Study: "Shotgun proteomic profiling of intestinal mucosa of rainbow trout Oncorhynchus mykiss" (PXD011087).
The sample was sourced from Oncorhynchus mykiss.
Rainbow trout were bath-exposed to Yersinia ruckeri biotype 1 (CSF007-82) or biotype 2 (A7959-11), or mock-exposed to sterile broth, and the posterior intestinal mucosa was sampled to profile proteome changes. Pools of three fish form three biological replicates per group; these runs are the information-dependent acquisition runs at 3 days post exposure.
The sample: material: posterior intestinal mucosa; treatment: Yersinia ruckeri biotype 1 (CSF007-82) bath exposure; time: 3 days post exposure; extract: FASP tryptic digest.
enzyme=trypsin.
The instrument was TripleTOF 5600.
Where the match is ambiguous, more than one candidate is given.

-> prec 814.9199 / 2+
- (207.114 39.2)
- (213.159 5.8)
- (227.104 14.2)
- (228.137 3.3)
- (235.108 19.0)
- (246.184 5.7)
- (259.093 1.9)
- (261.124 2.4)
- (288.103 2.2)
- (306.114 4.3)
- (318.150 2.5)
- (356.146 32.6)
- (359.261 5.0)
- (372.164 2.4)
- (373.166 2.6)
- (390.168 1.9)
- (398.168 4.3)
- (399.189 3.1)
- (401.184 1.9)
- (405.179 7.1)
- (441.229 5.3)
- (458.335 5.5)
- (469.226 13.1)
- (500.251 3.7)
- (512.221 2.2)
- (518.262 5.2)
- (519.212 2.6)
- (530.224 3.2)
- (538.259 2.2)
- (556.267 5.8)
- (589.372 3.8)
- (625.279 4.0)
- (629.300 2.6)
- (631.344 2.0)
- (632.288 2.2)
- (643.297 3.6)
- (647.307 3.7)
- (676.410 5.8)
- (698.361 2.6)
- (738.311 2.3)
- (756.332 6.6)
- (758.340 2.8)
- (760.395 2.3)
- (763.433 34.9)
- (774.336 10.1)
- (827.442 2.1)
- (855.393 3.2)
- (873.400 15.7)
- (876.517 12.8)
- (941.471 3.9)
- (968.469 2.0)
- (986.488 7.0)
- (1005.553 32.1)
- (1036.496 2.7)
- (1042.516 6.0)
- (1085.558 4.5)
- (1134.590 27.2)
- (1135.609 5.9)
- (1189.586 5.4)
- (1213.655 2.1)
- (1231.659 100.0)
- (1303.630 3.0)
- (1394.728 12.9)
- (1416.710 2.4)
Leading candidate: SFYPEEISSMVLVK
Reliability: very strong, 99%
Elemental formula: C75H117N15O23S
Calculated monoisotopic mass: 1627.8167 Da
Matched intensity: 69%
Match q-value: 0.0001
Measured neutral mass: 1627.825 Da
Marked peaks: y11 1231.659; a2 207.114; y7 763.433; internal PEE 356.146; y9 1005.553; y10 1134.590; b2 235.108; internal PEEI 469.226; y12 1394.728; y8 876.517; internal SSMV 405.179; internal VL 213.159; y6 676.410; y2 246.184; y4 458.335; y3 359.261; b3 398.168; y5 589.372; internal SMV 318.150; internal YP 261.124; y11-H2O 1213.655; internal EE 259.093; internal YPE 390.168